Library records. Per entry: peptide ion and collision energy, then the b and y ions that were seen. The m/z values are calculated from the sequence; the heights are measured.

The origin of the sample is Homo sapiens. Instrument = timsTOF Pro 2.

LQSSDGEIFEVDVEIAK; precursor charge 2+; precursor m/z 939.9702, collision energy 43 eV
242.150	77	b2
329.182	87	b3
331.234	62	y3
416.214	54	b4
531.241	50	b5
559.345	38	y5
588.262	60	b6
674.372	77	y6
717.305	31	b7
773.440	100	y7
830.389	74	b8
902.483	44	y8
977.457	43	b9
1049.551	66	y9
1106.500	59	b10
1162.635	43	y10
1291.678	13	y11
1348.699	45	y12
1463.726	43	y13
1550.758	54	y14
1637.791	11	y15

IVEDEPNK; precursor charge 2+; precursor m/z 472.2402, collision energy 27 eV
358.208	38	y3
457.229	16	b4
487.251	19	y4
586.272	32	b5
602.278	25	y5
683.325	15	b6
731.321	100	y6
830.389	64	y7

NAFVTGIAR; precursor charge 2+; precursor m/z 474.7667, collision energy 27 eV
333.156	65	b3
416.262	50	y4
432.224	29	b4
517.309	38	y5
533.272	32	b5
616.378	100	y6
763.446	47	y7
834.483	26	y8

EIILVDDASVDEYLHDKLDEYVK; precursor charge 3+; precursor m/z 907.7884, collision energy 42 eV
243.134	51	b2
356.218	100	b3
469.302	82	b4
568.370	43	b5
630.335	39	y10 2+
683.397	7	b6
798.424	81	b7
833.902	78	y13 2+
894.493	78	y7
1077.497	44	y18 2+
1127.031	50	y19 2+
1183.573	50	y20 2+
1240.116	84	y21 2+
1666.796	47	y13

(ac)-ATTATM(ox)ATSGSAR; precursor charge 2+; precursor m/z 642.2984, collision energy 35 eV
387.187	65	b4
390.210	81	y4
477.242	76	y5
488.235	68	b5
578.289	81	y6
649.326	81	y7
706.308	62	b7
796.362	56	y8
897.409	100	y9
951.409	50	b10
968.447	31	y10
1069.494	24	y11

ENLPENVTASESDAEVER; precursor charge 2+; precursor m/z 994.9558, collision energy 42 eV
244.093	44	b2
357.177	100	b3
403.230	54	y3
532.273	20	y4
583.272	33	b5
603.310	27	y5
697.315	45	b6
718.337	54	y6
796.384	72	b7
805.369	42	y7
897.431	34	b8
934.411	47	y8
968.468	40	b9
1021.443	58	y9
1092.480	47	y10
1193.528	26	y11
1406.639	29	y13
1586.682	33	b15
1632.735	43	y15

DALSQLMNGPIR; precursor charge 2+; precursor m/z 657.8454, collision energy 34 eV
300.155	67	b3
385.256	27	y3
387.187	69	b4
442.277	47	y4
515.246	30	b5
556.320	92	y5
628.330	50	b6
687.361	89	y6
759.371	42	b7
800.445	65	y7
873.413	29	b8
928.503	100	y8
930.435	10	b9
1015.535	43	y9
1128.619	29	y10

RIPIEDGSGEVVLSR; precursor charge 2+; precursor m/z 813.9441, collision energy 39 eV
609.372	100	b5
724.399	87	b6
903.489	47	y9
1018.516	71	y10
1054.516	56	b10

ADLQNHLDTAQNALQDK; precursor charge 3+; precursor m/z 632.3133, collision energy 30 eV
390.198	48	y3
444.233	100	y8 2+
454.217	35	b8 2+
503.282	35	y4
504.741	31	b9 2+
542.257	48	b5
574.320	57	y5
604.289	86	b11 2+
677.341	41	y12 2+
688.362	80	y6
696.829	97	b13 2+
734.363	76	y13 2+
816.421	55	y7
817.400	27	b15 2+
854.934	71	y15 2+
887.458	38	y8
907.427	54	b8
988.506	39	y9
1008.474	37	b9
1079.512	41	b10
1321.613	26	b12

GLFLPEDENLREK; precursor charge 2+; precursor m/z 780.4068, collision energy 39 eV
318.181	75	b3
431.265	54	b4
659.383	36	y5
772.388	43	b7
788.426	25	y6
901.430	52	b8
903.453	32	y7
1015.473	27	b9
1032.496	47	y8
1128.557	22	b10
1129.548	100	y9
1242.632	22	y10
1389.701	28	y11

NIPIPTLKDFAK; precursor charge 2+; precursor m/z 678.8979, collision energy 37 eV
438.271	91	b4
480.245	82	y4
608.340	100	y5
721.424	38	y6
822.472	62	y7
919.525	88	y8
1129.662	89	y10